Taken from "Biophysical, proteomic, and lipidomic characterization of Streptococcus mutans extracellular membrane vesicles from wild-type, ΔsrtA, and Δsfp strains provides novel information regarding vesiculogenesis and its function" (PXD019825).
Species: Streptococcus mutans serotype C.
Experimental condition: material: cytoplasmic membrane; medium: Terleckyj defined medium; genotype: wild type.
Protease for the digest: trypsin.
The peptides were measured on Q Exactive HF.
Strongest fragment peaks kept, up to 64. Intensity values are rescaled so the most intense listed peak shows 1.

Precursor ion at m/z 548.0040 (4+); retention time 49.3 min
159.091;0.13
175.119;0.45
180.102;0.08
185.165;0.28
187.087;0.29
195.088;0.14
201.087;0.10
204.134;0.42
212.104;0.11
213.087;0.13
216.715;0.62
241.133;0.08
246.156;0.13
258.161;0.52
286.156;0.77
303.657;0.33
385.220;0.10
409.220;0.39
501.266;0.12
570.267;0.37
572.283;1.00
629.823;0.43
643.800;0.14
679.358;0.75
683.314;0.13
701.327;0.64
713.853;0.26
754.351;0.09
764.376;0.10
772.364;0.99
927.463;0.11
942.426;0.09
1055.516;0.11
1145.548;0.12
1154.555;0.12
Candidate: KDEKPNQSPDFMAEYYAR
Confidence: 0.99
Also possible: none
Modified residues: none; Mass error: -1.2 ppm; Matched intensity: 49%; Bonds covered: 11 of 17; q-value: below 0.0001; Organism: Streptococcus mutans; Order not fixed by the main ion series: K1-E3, P5-S8, P9-D10
Interpreted peaks: 175.119 y1, 187.087 b3++, 201.087 internal-AE, 212.104 internal-PN, 213.087 internal-PD, 246.156 y2, 409.220 y3, 501.266 b4, 570.267 b10++, 572.283 y4, 643.800 b11++, 683.314 y5-H2O, 701.327 y5, 754.351 y6-H2O, 772.364 y6, 927.463 b8